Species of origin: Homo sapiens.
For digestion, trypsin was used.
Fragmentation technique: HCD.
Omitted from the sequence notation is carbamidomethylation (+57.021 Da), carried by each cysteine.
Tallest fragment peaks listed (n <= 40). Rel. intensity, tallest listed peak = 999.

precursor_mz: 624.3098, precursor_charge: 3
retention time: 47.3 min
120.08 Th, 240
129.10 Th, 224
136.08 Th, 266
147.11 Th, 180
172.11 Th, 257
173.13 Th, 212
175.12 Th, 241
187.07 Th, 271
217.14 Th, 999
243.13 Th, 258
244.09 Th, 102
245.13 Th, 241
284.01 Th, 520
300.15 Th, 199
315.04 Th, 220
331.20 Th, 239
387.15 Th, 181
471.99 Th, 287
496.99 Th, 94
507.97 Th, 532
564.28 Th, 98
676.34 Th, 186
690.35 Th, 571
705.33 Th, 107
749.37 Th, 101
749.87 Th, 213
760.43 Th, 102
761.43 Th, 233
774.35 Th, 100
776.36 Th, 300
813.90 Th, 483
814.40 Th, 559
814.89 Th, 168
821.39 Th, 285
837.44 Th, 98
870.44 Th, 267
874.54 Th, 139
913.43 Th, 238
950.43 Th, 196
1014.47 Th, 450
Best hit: MLEEQLITHASGEAWR
Est. probability: 99%
Monoisotopic mass: 1869.9043 Da | Mass error: +1.7 ppm | Backbone bonds with an ion: 9 of 15 | Protein: GATOR1 complex protein DEPDC5 (DEPDC5, O75140) | Taxon: Homo sapiens | Observed mass: 1869.908 Da | Stretches of unproven order: E4-L6, S11-W15
Annotation:
120.08 Th, 240 [unassigned]
129.10 Th, 224 [unassigned]
136.08 Th, 266 [unassigned]
147.11 Th, 180 [unassigned]
172.11 Th, 257 [unassigned]
173.13 Th, 212 [unassigned]
175.12 Th, 241 [y1+]
187.07 Th, 271 [unassigned]
217.14 Th, 999 [a2+]
243.13 Th, 258 [unassigned]
244.09 Th, 102 [unassigned]
245.13 Th, 241 [b2+]
284.01 Th, 520 [unassigned]
300.15 Th, 199 [unassigned]
315.04 Th, 220 [unassigned]
331.20 Th, 239 [unassigned]
387.15 Th, 181 [int(EEQ)]
471.99 Th, 287 [unassigned]
496.99 Th, 94 [unassigned]
507.97 Th, 532 [unassigned]
564.28 Th, 98 [y10++]
676.34 Th, 186 [y12-NH3++]
690.35 Th, 571 [unassigned]
705.33 Th, 107 [y6+]
749.37 Th, 101 [y13++]
749.87 Th, 213 [unassigned]
760.43 Th, 102 [unassigned]
761.43 Th, 233 [unassigned]
774.35 Th, 100 [unassigned]
776.36 Th, 300 [y7+]
813.90 Th, 483 [y14++]
814.40 Th, 559 [y14++ 13C]
814.89 Th, 168 [unassigned]
821.39 Th, 285 [unassigned]
837.44 Th, 98 [unassigned]
870.44 Th, 267 [y15++]
874.54 Th, 139 [unassigned]
913.43 Th, 238 [y8+]
950.43 Th, 196 [unassigned]
1014.47 Th, 450 [y9+]